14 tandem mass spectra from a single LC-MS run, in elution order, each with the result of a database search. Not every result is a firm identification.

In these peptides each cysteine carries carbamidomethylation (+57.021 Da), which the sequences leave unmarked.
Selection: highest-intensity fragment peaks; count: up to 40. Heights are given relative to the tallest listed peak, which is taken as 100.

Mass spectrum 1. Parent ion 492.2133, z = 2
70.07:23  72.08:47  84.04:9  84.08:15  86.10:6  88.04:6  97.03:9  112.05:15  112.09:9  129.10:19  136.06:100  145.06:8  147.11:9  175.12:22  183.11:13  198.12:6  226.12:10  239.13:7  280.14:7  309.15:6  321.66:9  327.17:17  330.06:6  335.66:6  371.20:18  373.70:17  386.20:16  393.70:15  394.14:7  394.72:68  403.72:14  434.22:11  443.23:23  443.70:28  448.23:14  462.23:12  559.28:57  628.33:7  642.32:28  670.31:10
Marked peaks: no ion series assigned
Proposed peptide: not identified
Precursor neutral mass: 982.412 Da

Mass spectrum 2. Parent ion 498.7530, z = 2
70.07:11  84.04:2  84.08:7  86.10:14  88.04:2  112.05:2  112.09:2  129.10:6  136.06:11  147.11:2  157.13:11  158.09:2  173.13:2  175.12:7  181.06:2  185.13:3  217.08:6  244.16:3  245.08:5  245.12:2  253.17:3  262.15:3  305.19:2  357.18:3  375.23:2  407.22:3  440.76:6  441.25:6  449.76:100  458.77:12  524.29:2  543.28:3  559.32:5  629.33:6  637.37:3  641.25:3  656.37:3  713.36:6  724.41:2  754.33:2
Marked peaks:
86.10 imm. L/I
112.09 imm. R-NH3
158.09 y1-NH3+
175.12 y1+
245.12 y2-NH3+
253.17 b2-NH3+
262.15 y2+
375.23 y3+
449.76 prec-H3PO4++
524.29 b5-H3PO4+
629.33 y6-H3PO4+
637.37 b6-H3PO4+
724.41 b7-H3PO4+
Proposed peptide: IRANS[+79.9663]ISR
Reliability: very likely, 85%
Chemical formula: C37H70N15O15P
Monoisotopic mass: 995.4913 Da
Precursor neutral mass: 995.491 Da
Order not fixed by the main ion series: I1-S5

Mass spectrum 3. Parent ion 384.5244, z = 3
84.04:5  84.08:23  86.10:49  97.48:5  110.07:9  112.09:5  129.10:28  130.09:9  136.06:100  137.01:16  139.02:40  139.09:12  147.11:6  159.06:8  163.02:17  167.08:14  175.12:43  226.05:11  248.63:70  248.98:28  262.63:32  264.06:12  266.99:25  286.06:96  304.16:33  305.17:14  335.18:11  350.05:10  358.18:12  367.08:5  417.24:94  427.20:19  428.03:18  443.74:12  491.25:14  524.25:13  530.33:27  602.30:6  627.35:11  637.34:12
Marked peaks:
84.04 imm. E-H2O
86.10 imm. L/I
112.09 imm. R-NH3
175.12 y1+
262.63 b5-H3PO4++
304.16 y2+
358.18 b3+
417.24 y3+
427.20 b4-H3PO4+
524.25 b5-H3PO4+
530.33 y4+
637.34 b6-H3PO4+
Proposed peptide: SRNS[+79.9663]PLLER
Reliability: very likely, 95%
Chemical formula: C44H79N16O18P
Monoisotopic mass: 1150.5496 Da
Precursor neutral mass: 1150.551 Da
Order not fixed by the main ion series: S1-N3, S4-P5

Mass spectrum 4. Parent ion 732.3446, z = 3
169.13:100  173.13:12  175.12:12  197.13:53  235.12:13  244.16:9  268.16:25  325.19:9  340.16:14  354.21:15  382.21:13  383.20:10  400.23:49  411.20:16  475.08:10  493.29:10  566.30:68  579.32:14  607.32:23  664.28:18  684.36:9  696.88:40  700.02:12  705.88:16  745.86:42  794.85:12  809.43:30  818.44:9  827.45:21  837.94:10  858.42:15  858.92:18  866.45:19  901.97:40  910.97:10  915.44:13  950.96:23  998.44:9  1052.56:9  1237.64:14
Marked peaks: no ion series assigned
Proposed peptide: unassigned
Precursor neutral mass: 2194.012 Da

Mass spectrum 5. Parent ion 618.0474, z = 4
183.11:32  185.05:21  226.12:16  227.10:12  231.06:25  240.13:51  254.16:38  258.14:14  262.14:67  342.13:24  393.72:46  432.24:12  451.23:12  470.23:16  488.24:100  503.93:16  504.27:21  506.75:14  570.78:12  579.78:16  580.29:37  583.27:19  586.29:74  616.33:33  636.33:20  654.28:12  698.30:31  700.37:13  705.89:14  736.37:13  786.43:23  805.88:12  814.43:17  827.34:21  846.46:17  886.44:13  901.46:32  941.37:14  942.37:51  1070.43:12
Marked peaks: no ion series assigned
Proposed peptide: not identified
Precursor neutral mass: 2468.160 Da

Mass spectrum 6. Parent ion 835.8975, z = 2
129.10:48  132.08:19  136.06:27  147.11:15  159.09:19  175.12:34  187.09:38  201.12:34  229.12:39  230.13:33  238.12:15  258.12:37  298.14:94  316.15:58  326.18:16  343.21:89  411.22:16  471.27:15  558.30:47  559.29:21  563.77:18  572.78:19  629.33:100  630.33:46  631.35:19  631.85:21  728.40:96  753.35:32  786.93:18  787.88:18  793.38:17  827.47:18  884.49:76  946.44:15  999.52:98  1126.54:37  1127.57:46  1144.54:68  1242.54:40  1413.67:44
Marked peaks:
175.12 y1+
298.14 b3-NH3+
471.27 y4-H3PO4+
946.44 b9+
1413.67 y12+
Proposed peptide: KEGSSEISQRVQS[+79.9663]R
Reliability: likely, 75%
Precursor neutral mass: 1669.780 Da

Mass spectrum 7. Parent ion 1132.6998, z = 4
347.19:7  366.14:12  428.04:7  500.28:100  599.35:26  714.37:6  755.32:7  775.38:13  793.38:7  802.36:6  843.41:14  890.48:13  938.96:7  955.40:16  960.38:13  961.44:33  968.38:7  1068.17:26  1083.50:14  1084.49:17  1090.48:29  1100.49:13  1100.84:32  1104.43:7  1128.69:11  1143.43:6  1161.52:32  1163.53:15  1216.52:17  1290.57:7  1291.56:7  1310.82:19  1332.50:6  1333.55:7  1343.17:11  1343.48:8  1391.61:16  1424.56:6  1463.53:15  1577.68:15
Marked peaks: no ion series assigned
Proposed peptide: unassigned
Precursor neutral mass: 4526.770 Da

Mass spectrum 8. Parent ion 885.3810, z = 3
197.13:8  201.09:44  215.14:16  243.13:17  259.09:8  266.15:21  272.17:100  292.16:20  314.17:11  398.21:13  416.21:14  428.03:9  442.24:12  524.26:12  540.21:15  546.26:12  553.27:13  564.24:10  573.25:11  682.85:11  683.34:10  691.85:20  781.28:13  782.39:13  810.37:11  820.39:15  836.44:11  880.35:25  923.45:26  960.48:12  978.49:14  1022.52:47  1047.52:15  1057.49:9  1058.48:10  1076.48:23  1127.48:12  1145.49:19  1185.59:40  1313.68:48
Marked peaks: no ion series assigned
Proposed peptide: no peptide assigned
Precursor neutral mass: 2653.121 Da

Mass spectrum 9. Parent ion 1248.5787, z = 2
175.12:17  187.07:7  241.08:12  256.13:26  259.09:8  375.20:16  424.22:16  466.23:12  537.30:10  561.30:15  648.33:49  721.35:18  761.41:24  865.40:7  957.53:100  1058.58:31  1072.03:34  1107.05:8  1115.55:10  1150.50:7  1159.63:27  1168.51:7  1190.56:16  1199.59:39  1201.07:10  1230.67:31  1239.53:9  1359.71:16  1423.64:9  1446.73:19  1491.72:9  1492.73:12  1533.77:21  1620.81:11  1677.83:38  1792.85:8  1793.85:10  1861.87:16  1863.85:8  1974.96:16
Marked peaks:
175.12 y1+
256.13 b3+
375.20 y3+
424.22 b5+
537.30 b6+
561.30 y5+
648.33 y6+
721.35 b8-H3PO4+
761.41 y7+
865.40 b10-H3PO4+
957.53 y9+
1058.58 y10+
1072.03 y22-H3PO4++
1115.55 y23-H3PO4++
1159.63 y11+
1168.51 b13-H3PO4+
1199.59 prec-H3PO4++
1230.67 y12+
1359.71 y13+
1446.73 y14+
1533.77 y15+
1620.81 y16+
1677.83 y17+
1792.85 y18+
1793.85 y18+ iso1
1861.87 y19-H3PO4+
1974.96 y20-H3PO4+
Proposed peptide: PASPALS[+79.9663]DGSSSEATTPVISSVAER
Reliability: very likely, 90%
Chemical formula: C100H167N28O44P
Monoisotopic mass: 2495.1429 Da
Precursor neutral mass: 2495.143 Da
Order not fixed by the main ion series: P1-S3, P4-A5, P17-V18, S21-V22, A23-E24

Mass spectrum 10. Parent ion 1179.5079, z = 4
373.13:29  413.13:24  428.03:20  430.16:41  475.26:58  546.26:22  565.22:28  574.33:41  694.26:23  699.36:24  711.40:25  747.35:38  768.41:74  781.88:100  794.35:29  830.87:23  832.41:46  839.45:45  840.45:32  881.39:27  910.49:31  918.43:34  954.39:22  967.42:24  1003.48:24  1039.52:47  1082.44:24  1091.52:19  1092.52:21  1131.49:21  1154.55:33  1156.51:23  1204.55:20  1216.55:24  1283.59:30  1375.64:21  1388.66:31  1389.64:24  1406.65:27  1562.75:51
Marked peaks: no ion series assigned
Proposed peptide: no peptide assigned
Precursor neutral mass: 4714.002 Da

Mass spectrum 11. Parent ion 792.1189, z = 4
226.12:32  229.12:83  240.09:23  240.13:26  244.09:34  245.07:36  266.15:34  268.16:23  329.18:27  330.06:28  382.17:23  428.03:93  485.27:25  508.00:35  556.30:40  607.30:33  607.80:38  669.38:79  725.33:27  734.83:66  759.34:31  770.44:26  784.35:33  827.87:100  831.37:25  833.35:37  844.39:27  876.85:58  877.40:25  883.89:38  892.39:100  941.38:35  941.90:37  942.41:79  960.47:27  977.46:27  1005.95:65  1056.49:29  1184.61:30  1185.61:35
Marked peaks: no ion series assigned
Proposed peptide: unassigned
Precursor neutral mass: 3164.446 Da

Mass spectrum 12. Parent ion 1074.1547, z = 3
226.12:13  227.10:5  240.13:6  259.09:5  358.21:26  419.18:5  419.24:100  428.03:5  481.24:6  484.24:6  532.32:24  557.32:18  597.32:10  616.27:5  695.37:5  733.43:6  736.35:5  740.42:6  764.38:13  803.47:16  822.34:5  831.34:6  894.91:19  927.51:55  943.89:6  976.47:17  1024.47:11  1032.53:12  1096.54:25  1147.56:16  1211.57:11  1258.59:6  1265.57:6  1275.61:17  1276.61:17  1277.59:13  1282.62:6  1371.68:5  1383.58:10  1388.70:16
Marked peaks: no ion series assigned
Proposed peptide: unassigned
Precursor neutral mass: 3219.442 Da

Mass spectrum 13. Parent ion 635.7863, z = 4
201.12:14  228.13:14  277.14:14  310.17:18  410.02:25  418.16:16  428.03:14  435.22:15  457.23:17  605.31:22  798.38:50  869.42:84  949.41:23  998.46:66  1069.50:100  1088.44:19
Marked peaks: no ion series assigned
Proposed peptide: not identified
Precursor neutral mass: 2539.116 Da

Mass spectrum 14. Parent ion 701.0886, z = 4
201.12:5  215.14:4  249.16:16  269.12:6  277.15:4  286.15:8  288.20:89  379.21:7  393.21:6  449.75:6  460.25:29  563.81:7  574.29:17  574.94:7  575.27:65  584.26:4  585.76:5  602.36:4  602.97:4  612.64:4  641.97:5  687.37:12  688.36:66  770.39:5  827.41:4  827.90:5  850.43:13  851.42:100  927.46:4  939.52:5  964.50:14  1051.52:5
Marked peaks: no ion series assigned
Proposed peptide: unknown
Precursor neutral mass: 2800.325 Da

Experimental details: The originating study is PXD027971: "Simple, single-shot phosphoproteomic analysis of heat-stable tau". Species listed for the study: Macaca mulatta and Rattus norvegicus. The sample: material: dorsolateral prefrontal cortex; time: 25.3 years of age; age group: aged; extract: heat-stable fraction, TiO2 phosphopeptide enrichment. Digestion enzyme: trypsin. Note that the instrument was Q Exactive.